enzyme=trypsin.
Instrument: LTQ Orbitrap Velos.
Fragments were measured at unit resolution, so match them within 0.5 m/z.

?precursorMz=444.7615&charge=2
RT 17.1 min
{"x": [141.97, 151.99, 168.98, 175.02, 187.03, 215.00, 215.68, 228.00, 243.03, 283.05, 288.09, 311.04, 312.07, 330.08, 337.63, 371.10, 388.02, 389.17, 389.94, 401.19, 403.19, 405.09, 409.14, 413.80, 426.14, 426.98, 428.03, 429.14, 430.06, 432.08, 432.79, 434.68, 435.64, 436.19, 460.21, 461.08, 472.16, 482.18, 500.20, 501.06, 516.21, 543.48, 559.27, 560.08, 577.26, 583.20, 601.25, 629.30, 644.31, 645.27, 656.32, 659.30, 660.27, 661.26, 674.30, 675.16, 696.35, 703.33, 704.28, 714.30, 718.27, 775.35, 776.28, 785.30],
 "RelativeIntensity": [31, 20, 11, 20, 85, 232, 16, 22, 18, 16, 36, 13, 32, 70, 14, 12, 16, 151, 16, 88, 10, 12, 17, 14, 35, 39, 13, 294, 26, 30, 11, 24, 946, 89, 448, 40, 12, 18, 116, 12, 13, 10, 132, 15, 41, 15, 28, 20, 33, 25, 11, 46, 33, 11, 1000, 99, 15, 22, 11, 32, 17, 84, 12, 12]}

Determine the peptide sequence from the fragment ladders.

The uncharged mass of the precursor at m/z 444.7615 (2+) is 887.508 Da.

With water plus a proton (19.018) as the starting point, the y ladder from the C-terminus reads:
y2 288.09: +269.07 = maybe L/I + R; order not shown
y3 389.17: +101.08 = T
y4 460.21: +71.04 = A
y5 559.27: +99.06 = V
y6 674.30: +115.03 = D
y7 775.35: +101.05 = T
Gap between the last y ion and the whole peptide (MH+): 113.17 = L/I

Stepping through the b ions from the N-terminus, beginning from a proton (1.007):
b2 215.00: +213.99 = maybe D + V, or L/I + T; order not shown
b3 330.08: +115.08 = D
b4 429.14: +99.06 = V
b5 500.20: +71.06 = A
b6 601.25: +101.05 = T
b7 714.30: +113.05 = L/I
Last b ion to whole peptide (MH+, less water): 156.21 = R

The match is the peptide LTDVATLR. Its calculated mass is 887.508 Da. Telling L from I takes more than these masses.

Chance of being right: 99%
Peak labels: 674.30 = y6+ | 435.64 = precursor-H2O++ | 460.21 = y4+ | 429.14 = b4+ | 215.00 = b2+ | 389.17 = y3+ | 559.27 = y5+ | 500.20 = b5+ | 675.16 = y6+ isotope | 401.19 = a4+ | 187.03 = a2+ | 775.35 = y7+ | 330.08 = b3+ | 461.08 = y4+ isotope | 288.09 = y2+ | 312.07 = b3-H2O+ | 714.30 = b7+ | 601.25 = b6+ | 430.06 = b4+ isotope | 560.08 = y5+ isotope | 776.28 = y7+ isotope | 501.06 = b5+ isotope